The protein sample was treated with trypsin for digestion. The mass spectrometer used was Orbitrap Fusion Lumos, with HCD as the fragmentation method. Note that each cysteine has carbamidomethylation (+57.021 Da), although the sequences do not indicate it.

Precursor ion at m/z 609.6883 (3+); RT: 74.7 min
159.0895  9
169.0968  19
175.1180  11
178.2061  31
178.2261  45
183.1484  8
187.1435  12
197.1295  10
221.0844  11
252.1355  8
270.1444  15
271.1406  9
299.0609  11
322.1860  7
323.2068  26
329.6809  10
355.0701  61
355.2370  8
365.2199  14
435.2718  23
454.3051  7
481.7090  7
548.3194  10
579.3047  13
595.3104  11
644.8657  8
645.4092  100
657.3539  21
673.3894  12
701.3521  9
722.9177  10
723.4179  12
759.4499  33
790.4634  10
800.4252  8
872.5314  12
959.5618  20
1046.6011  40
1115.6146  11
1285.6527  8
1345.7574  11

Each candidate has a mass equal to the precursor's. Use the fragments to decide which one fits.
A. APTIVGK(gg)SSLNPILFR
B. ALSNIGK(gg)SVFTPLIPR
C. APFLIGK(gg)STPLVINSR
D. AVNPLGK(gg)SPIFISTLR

Choice A, APTIVGK(gg)SSLNPILFR. Matched b and y ions: 15 for A, 1 for B, 2 for C and 2 for D.

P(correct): 99%
Identified fragments:
169.0968  b2
175.1180  y1
252.1355  b3-H2O
270.1444  b3
322.1860  y2
323.2068  y5++
365.2199  b4-H2O
435.2718  y3
644.8657  y10++
645.4092  y5
673.3894  y11++
722.9177  y12++
723.4179  y12++ iso1
759.4499  y6
872.5314  y7
959.5618  y8
1046.6011  y9
1345.7574  y11